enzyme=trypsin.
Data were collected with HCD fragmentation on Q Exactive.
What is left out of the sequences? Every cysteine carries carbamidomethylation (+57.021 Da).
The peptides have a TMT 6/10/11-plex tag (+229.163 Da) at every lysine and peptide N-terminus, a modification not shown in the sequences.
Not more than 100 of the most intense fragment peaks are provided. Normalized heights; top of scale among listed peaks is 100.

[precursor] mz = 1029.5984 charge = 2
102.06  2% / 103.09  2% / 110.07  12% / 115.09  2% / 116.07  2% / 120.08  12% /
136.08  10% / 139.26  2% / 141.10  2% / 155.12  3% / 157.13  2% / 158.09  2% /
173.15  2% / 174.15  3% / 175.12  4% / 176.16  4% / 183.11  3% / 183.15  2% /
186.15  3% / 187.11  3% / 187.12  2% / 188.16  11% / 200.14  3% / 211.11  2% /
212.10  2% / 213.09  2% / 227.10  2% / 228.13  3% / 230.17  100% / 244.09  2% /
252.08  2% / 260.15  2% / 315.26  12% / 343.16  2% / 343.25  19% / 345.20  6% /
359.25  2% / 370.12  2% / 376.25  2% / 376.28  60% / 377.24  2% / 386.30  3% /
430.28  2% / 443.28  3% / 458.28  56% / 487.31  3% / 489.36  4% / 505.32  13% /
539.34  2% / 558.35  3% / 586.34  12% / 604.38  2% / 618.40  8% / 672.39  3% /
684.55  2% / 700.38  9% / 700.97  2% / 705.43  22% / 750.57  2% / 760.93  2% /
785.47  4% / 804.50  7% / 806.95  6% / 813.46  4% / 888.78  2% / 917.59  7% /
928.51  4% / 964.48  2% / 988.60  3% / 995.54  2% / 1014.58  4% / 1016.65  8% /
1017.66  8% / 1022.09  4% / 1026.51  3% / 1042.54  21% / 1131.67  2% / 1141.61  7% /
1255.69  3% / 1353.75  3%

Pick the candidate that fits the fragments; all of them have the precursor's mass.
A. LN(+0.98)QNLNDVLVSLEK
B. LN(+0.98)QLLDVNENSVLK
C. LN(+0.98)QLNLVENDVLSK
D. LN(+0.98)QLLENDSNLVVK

It is A, LN(+0.98)QNLNDVLVSLEK. Matched b and y ions by option: 16 for A, 6 for B, 5 for C and 4 for D.

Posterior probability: 0.99
Peak annotations: 230.17 -> intact tag, 376.28 -> y_1, 458.28 -> b_2, 705.43 -> y_4, 1042.54 -> b_7, 343.25 -> b_1, 505.32 -> y_2, 315.26 -> a_1, 586.34 -> b_3, 700.38 -> b_4, 618.40 -> y_3, 1017.66 -> y_7 13C, 1016.65 -> y_7, 804.50 -> y_5, 917.59 -> y_6, 1141.61 -> b_8, 813.46 -> b_5, 785.47 -> a_5, 187.11 -> internal-VS, 672.39 -> a_4, 228.13 -> internal-NL, 558.35 -> a_3, 200.14 -> internal-NL-CO, 487.31 -> y_2-H2O, 1353.75 -> b_10, 1131.67 -> y_8, 343.16 -> internal-LND, 102.06 -> imm. E, 359.25 -> y_1-NH3, 244.09 -> internal-N(+0.98)Q